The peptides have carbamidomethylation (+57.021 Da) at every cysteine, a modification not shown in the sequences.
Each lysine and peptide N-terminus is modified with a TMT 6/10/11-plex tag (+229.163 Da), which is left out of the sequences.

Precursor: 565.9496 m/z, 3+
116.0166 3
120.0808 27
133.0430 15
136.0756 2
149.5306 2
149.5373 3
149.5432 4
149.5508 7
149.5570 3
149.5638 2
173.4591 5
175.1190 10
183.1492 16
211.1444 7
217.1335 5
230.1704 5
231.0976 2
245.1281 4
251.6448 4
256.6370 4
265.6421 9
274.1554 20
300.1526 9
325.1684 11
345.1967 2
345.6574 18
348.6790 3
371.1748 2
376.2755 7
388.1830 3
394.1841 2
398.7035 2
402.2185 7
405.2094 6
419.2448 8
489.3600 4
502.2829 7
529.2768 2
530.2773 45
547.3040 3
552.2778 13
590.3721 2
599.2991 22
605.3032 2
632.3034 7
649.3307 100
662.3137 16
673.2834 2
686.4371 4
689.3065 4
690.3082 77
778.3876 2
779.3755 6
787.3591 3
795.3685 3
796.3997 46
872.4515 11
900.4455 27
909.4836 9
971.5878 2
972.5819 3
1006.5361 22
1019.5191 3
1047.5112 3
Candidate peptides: {"DGQCPLFPFTER": "99%"}
Modifications: only the fixed ones | Chemical formula: C73[13C]4H115N18[15N]O22S | Precursor error: -1.2 ppm | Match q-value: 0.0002 | Source protein: WAP four-disulfide core domain protein 8 (WFDC8, Q8IUA0) | Protein's organism: Homo sapiens | Neutral mass: 1694.827 Da | Order not shown by the fragments: T10-E11
Assigned peaks:
y1	175.12
y3	405.21
y4	552.28
y5	649.33
y5^2	325.17
y6	796.40
y6^2	398.70
y7	909.48
y8	1006.54
b1	345.20
b2	402.22
b3	530.28
b4	690.31
b5	787.36
b6	900.45
b7	1047.51
y3-NH3	388.18
y5-NH3	632.30
y6-H2O	778.39
y6-NH3	779.38
b4-NH3	673.28
a3	502.28
a4	662.31
a6	872.45
a7	1019.52
internal PL-CO	183.15
internal PL	211.14
internal FP-CO	217.13
internal TE	231.10
internal FP	245.13
internal CPL	371.17
immonium F	120.08
immonium C(cam)	133.04
tag ion	230.17

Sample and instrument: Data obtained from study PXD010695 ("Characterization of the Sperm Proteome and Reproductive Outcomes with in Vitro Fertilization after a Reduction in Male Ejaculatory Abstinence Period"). Organism of origin: Homo sapiens. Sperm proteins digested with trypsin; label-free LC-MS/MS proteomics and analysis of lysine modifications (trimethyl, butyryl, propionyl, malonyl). Sample conditions: material: sperm from semen; clinical group: normal. Protein cleavage by trypsin. Fragmentation by HCD; spectra measured on Orbitrap Fusion.